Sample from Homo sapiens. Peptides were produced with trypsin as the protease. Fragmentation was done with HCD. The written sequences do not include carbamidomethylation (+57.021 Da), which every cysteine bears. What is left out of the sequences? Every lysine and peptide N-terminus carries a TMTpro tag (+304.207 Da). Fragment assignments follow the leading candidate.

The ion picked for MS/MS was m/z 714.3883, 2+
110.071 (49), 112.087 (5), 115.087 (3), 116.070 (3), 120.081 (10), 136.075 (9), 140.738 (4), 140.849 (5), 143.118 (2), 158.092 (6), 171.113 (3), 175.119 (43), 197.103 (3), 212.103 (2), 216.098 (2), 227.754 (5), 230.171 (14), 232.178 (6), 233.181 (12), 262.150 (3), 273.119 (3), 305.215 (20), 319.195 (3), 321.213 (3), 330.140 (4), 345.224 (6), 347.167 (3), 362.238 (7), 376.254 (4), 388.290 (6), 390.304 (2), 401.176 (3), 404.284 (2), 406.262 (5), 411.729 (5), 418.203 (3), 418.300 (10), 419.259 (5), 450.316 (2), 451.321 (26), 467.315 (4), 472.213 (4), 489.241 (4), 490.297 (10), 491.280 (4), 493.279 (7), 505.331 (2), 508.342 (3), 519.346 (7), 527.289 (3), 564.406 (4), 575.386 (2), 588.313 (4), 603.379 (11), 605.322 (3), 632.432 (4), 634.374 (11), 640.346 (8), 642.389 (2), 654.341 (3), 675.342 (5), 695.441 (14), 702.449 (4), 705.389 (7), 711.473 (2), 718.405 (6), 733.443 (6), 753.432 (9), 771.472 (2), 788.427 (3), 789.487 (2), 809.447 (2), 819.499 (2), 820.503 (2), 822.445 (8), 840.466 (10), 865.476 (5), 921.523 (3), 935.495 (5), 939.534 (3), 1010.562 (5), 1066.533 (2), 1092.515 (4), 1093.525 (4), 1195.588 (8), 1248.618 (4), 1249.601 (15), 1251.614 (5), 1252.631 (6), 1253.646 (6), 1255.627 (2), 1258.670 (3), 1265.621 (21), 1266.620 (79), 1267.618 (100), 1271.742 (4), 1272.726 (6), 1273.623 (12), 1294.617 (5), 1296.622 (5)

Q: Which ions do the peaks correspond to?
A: y1 +R = 175.119, y3 +GD = 347.167, y4 +A = 418.203, y5 +A = 489.241, y6 +V = 588.313, y7 +S = 675.342, y8 +L = 788.427, y9 +F = 935.495, y10 +M = 1066.533, b1 +G = 362.238, b2 +M = 493.279, b3 +F = 640.346, b4 +L = 753.432, b5 +S = 840.466, b6 +V = 939.534, b7 +A = 1010.562, b10 +AGD = 1253.646, y1-17 = 158.092, y2-17 = 273.119, y3-17 = 330.140, y4-17 = 401.176, y5-17 = 472.213, b5-18 = 822.445, b6-18 = 921.523, parent-18^2 = 705.389, immonium R-17 = 112.087, immonium F = 120.081, tag ion = 305.215

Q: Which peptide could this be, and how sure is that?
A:
1. GMFLSVAAGDR (0.99)

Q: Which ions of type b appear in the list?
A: b1, b2, b3, b4, b5, b6, b7 and b10.

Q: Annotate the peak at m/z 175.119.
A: What appears at m/z 175.119 is y1, namely the last residue (R), charge 1+.

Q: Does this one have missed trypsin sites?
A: No missed cleavages.

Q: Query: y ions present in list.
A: y1, y3, y4, y5, y6, y7, y8, y9 and y10.